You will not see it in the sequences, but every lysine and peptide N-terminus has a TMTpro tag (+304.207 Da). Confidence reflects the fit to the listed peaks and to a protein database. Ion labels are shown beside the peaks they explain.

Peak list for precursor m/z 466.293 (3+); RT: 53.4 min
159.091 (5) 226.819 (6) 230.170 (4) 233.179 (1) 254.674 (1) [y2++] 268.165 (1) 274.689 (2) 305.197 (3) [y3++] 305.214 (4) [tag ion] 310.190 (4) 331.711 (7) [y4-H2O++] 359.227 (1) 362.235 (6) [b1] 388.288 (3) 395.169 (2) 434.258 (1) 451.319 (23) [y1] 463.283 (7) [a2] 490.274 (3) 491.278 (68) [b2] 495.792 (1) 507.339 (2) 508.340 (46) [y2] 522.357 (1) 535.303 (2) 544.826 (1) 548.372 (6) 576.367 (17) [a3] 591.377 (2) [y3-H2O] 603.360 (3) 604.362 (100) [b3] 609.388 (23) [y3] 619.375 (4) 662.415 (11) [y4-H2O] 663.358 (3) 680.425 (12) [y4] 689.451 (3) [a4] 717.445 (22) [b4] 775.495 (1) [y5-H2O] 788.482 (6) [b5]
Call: GEIIATGK (confidence 0.99)
PTMs: only the fixed ones
Chemical formula: C50[13C]14H111N11[15N]4O18
Calculated mass: 1395.8583 Da
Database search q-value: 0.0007
Protein match: Co-chaperonin GroES (groES, Q6MRI2)
Residues: 43-50
Taxon: Bdellovibrio bacteriovorus
Order not shown by the fragments: none

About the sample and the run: The specimen is from Bdellovibrio bacteriovorus HD100. Conditions of this sample: strain: HD100 and K-12 MG1655; material: cell pellet; genotype: wild type; medium: Ca/HEPES buffer. For digestion, trypsin was used. Source instrument: Orbitrap Fusion Lumos.